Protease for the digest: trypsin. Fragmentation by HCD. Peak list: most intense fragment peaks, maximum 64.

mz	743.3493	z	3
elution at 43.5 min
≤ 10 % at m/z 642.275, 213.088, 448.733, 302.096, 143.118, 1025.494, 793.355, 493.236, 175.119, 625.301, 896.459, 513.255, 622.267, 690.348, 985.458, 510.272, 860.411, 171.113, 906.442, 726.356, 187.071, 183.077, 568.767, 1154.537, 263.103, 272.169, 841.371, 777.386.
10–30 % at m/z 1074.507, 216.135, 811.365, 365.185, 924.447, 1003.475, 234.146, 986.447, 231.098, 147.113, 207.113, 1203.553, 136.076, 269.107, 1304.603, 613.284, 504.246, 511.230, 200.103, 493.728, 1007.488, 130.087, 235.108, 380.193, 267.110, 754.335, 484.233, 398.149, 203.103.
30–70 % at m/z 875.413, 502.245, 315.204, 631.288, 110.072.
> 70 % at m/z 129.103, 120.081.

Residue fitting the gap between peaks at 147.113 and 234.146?
The spacing of 87.033 matches serine (S), whose residue mass is 87.032.

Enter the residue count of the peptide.
19 residues long.

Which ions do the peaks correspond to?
[(110.072, "immonium H"), (120.081, "immonium F"), (129.103, "y1-H2O"), (130.087, "y1-NH3"), (143.118, "internal-GL-CO"), (147.113, "y1"), (171.113, "internal-GL"), (187.071, "internal-EG"), (200.103, "internal-AQ"), (203.103, "internal-TE-CO"), (207.113, "a2"), (213.088, "internal-TE-H2O"), (216.135, "y2-H2O"), (231.098, "internal-TE"), (234.146, "y2"), (235.108, "b2"), (263.103, "internal-FD"), (267.110, "internal-EH"), (269.107, "internal-HM"), (302.096, "internal-DEG"), (365.185, "y3"), (380.193, "internal-IEH"), (398.149, "internal-EHM"), (484.233, "y4-H2O"), (493.728, "y8-NH3++"), (502.245, "y4"), (504.246, "b9-H2O++"), (510.272, "b4"), (513.255, "b9++"), (568.767, "b10-H2O++"), (625.301, "b5"), (631.288, "y5"), (726.356, "y6-H2O"), (754.335, "b6"), (793.355, "b7-H2O"), (811.365, "b7"), (875.413, "y7"), (896.459, "a8"), (906.442, "b8-H2O"), (924.447, "b8"), (985.458, "y8-H2O"), (986.447, "y8-NH3"), (1003.475, "y8"), (1007.488, "b9-H2O"), (1025.494, "b9"), (1074.507, "y9"), (1154.537, "b10"), (1203.553, "y10"), (1304.603, "y11")]

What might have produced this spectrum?
FSKFDEGLTEAQMIEHMSK (almost certain, 99%)

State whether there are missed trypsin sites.
Cleavage did not occur after K3; the total is 1.

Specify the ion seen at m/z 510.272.
The peak at m/z 510.272 is assigned to b4, which represents the first 4 residues (FSKF), charge 1+.

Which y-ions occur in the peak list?
y1, y2, y3, y4, y5, y7, y8, y9, y10 and y11.

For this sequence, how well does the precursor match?
m/z calculated: 743.3503. Resulting error: -1.3 ppm.